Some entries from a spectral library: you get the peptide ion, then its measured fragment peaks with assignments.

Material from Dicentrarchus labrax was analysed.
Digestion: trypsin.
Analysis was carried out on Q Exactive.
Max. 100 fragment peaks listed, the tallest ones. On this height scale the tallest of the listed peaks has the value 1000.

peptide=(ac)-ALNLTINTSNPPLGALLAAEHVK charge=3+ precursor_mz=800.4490
169.133,42
171.076,53
175.119,63
183.113,79
183.150,68 PL-CO internal
185.128,50 AL internal
187.144,92 LT-CO internal
188.103,54 NT-CO internal
191.118,72
197.128,53 LT-H2O internal
198.087,48 NT-H2O internal
199.180,66 LL-CO internal
200.139,122 LN-CO internal
201.123,56
202.082,44 SN internal
211.107,58
211.144,57 PL internal
215.139,89 LT internal
216.098,213 NT internal
227.139,483 b2
227.175,46 LL internal
228.134,820 LN internal
229.118,43
237.134,59 HV internal
242.150,94 LGA internal
244.093,47
246.181,56 y2
267.109,62 EH internal
268.165,44 PLG internal
285.119,69
296.160,91
296.197,56
298.213,41 ALL internal
300.155,49
308.197,65 PPL internal
311.171,185 NLT-H2O internal
313.155,112
313.187,52 a3
329.181,158 NLT internal
341.182,688 b3
341.218,52 LNL internal
365.218,52 PPLG internal
383.240,88 y3
397.244,82
399.162,117
407.228,169
417.172,51 NTSN internal
424.255,75
425.236,61
426.270,51 a4
436.255,73 b4-H2O
454.266,240 b4
499.251,42
512.283,66 y4
520.276,95
535.803,110
537.303,369 b5-H2O
538.289,88 b5-NH3
538.297,84
549.341,57 PPLGAL internal
551.797,59
555.314,124 b5
583.320,118 y5
585.337,58
609.862,58 y12^2+
610.363,69 y12^2+ isotope
613.292,52
650.386,118 b6-H2O
654.357,245 y6
658.390,976 y13^2+
662.423,41
706.387,58
767.440,211 y7
862.481,43
880.525,135 y8
933.541,133
951.564,70 y9
952.487,69
963.491,63
973.539,56 y19^2+
989.505,143
1008.583,328 y10
1065.584,59
1066.570,41
1070.599,85
1072.616,67
1074.566,44
1076.572,59
1102.589,214
1121.668,85 y11
1169.668,128
1215.675,62
1216.681,66
1218.719,400 y12
1286.709,116
1299.626,41
1315.773,1000 y13
1429.810,107 y14
1516.848,53 y15
1535.787,43
Chance of being right: 99%

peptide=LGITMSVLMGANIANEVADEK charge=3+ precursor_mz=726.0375
157.134,93 IA-CO internal
159.092,65
169.134,113
171.113,159 b2
175.119,61
183.113,55
183.149,64
185.092,58
185.128,126 IA internal
185.165,79 VL-CO internal
186.087,126 AN internal
187.071,49 AD internal
187.108,69 SV internal
187.144,67 IT-CO internal
189.069,73 MG internal
197.128,62 IT-H2O internal
200.139,142 NI-CO internal
201.123,73 EV-CO internal
205.100,47 TM-CO internal
209.140,53
211.144,65
213.160,63 VL internal
215.139,114 IT internal
217.137,66
228.134,79 NI internal
229.118,46 EV internal
233.095,47 TM internal
233.165,55
240.134,74
242.150,66
243.109,99 GAN internal
244.093,113 NE internal
254.150,83 GIT-H2O internal
256.166,94
258.145,200 y2-H2O
260.106,51 MGA internal
266.150,48
272.160,82 GIT internal
276.155,238 y2
284.197,76 b3
286.139,55 VAD internal
300.137,48
300.191,66 SVL internal
302.117,76
315.130,148 ANE internal
325.187,69
339.202,49
343.161,89 NEV internal
344.204,55
367.234,64 b4-H2O
369.177,47
374.149,62 MGAN internal
385.190,46
385.245,82 b4
391.182,190 y3
397.171,51
414.199,67 ANEV internal
422.239,45
438.270,56
441.250,47
442.212,62
452.287,57
462.219,423 y4
487.233,86
527.318,71
535.324,121
553.281,59
553.334,68
561.287,270 y5
589.300,72
589.346,120
642.429,60
648.403,46
666.362,89
669.371,67
672.314,56 y6-H2O
674.391,57 a7
684.375,136 b7-H2O
686.397,336
690.330,127 y6
702.385,156 b7
741.497,73
787.344,62 y7-NH3
787.446,181
797.459,67 b8-H2O
804.373,550 y7
815.469,87 b8
858.383,99 y8-NH3
875.410,1000 y8
900.528,65
955.592,114
988.495,142 y9
1026.628,171
1081.659,65
1102.538,175 y10
1154.687,65
1188.606,46 b12
1213.565,65 y12-NH3
1230.597,168 y12
1361.642,68 y13
Chance of being right: 99%